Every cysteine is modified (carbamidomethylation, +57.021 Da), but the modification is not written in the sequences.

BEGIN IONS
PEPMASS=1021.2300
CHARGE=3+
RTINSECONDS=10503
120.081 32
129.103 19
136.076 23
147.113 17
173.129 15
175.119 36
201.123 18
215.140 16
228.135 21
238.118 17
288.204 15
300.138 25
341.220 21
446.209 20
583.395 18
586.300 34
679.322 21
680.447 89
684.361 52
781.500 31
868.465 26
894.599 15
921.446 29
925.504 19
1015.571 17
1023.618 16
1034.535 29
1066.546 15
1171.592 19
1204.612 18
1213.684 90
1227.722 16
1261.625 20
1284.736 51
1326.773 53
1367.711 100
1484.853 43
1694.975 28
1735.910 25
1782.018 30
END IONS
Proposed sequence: RLLEVVTSISDIPTGIPVHLELASMTNR - 90%
Modified residues: none | Chemical formula: C134H229N37O42S | Theoretical neutral mass: 3060.6642 Da | Error: +1.3 ppm | Explained intensity: 48% | From protein: ADP-dependent glucokinase (ADPGK, Q9BRR6) | Position in protein: 277-304 | Neutral mass: 3060.668 Da
What each peak is: 173.129 [int(VT-CO)], 175.119 [y(1)], 201.123 [int(VT)], 586.300 [y(10) 2+], 679.322 [y(6)], 684.361 [y(12) 2+], 868.465 [y(16) 2+], 921.446 [y(8)], 1034.535 [y(9)], 1171.592 [y(10)], 1213.684 [b(11)], 1326.773 [b(12)], 1367.711 [y(12)], 1694.975 [b(16)], 1735.910 [y(16)]

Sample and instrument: Species: Homo sapiens. The proteins had been digested by trypsin. MS/MS fragmentation: HCD.